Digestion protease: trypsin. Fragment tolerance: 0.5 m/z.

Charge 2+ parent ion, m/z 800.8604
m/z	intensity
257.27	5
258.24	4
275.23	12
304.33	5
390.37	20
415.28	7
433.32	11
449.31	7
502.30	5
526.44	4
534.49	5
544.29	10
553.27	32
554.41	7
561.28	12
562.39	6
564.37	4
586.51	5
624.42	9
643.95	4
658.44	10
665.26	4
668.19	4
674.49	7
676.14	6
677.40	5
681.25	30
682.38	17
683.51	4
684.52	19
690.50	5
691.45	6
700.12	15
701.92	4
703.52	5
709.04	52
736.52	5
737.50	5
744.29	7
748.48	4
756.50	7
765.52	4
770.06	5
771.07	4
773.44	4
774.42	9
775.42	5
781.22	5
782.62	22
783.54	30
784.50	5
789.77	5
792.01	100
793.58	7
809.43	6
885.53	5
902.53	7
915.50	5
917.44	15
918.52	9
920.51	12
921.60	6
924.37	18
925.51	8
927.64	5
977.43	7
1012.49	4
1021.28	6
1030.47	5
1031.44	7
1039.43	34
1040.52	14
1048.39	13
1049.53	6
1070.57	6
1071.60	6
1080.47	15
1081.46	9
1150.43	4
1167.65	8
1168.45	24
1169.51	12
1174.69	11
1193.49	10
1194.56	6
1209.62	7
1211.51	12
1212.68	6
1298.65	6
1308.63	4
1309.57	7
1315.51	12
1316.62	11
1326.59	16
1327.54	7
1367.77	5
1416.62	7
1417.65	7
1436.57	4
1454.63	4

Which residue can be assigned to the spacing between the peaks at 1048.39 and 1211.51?
A gap of 163.12 fits tyrosine (Y), residue mass 163.06.

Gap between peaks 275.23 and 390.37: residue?
The gap amounts to 115.14; the matching residue is aspartate (D) at residue mass 115.03.

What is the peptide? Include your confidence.
IATFEDDQGAYDQK (confidence 99%)

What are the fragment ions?
275.23 (y2), 390.37 (y3), 415.28 (b4-18), 433.32 (b4), 544.29 (b5-18), 553.27 (y4), 554.41 (y4+i), 624.42 (y5), 658.44 (y11(2+)), 677.40 (b6), 681.25 (y6), 682.38 (y6+i), 709.04 (y12(2+)), 774.42 (b7-18), 775.42 (b7-18+i), 792.01 (precursor-18(2+)), 809.43 (y7), 902.53 (b8-18), 920.51 (b8), 921.60 (b8+i), 924.37 (y8), 925.51 (y8+i), 977.43 (b9), 1030.47 (b10-18), 1031.44 (b10-17), 1039.43 (y9), 1040.52 (y9+i), 1048.39 (b10), 1049.53 (b10+i), 1150.43 (y10-18), 1168.45 (y10), 1169.51 (y10+i), 1193.49 (b11-18), 1211.51 (b11), 1212.68 (b11+i), 1308.63 (b12-18), 1309.57 (b12-17), 1315.51 (y11), 1316.62 (y11+i), 1326.59 (b12), 1327.54 (b12+i), 1416.62 (y12), 1436.57 (b13-18), 1454.63 (b13)

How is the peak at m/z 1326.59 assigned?
Ion: b12. m/z: 1326.59. Corresponds to the first 12 residues (IATFEDDQGAYD), charge 1+.

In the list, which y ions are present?
y2, y3, y4, y5, y6, y7, y8, y9, y10, y11 and y12.